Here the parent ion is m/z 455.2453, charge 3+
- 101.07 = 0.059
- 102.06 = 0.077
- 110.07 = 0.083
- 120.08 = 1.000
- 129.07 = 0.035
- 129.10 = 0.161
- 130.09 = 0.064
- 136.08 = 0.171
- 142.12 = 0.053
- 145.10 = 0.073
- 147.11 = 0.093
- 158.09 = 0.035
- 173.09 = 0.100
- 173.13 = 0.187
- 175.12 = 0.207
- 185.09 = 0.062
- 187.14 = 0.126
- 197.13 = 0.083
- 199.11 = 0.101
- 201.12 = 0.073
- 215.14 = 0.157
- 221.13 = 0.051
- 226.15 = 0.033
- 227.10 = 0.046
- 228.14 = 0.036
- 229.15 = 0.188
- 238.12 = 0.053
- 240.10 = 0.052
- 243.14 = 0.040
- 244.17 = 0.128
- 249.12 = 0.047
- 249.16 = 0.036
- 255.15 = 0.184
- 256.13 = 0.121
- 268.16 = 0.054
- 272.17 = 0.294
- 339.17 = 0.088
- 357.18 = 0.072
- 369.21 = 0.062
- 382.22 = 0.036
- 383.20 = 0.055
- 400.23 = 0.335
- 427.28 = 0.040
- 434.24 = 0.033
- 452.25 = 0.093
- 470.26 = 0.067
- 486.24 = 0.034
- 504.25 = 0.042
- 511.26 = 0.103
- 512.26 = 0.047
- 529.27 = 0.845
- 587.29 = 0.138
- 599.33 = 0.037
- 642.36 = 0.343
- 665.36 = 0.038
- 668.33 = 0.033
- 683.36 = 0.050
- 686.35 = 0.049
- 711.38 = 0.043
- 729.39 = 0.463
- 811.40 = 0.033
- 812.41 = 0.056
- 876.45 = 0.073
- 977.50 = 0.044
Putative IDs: {"ITATTFSLEQPR": "99%"}
Modified residues: none; Matched intensity: 69%; Cleavages seen: 9 of 11; Protein: Uroplakin-3b (Upk3b, Q80YF6); Protein positions: 45-56; Protein's organism: Mus musculus
Identified fragments: 101.07 imm. Q | 102.06 imm. E | 120.08 imm. F | 145.10 internal TA-CO | 158.09 y1-NH3 | 173.09 internal TA | 173.13 internal SL-CO | 175.12 y1 | 187.14 a2 | 197.13 b2-H2O | 201.12 internal SL | 215.14 b2 | 221.13 internal TF-CO | 243.14 internal LE | 249.12 internal TF | 255.15 y2-NH3 | 268.16 b3-H2O | 272.17 y2 | 369.21 b4-H2O | 382.22 y3-H2O | 383.20 y3-NH3 | 400.23 y3 | 470.26 b5-H2O | 511.26 y4-H2O | 529.27 y4 | 642.36 y5 | 711.38 y6-H2O | 729.39 y6 | 876.45 y7 | 977.50 y8

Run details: The origin of the sample is Mus musculus. Sample conditions: genotype: wild type; material: bladder; extract: integral membrane fraction (carbonate-extracted); time: adult. Cleavage enzyme: trypsin.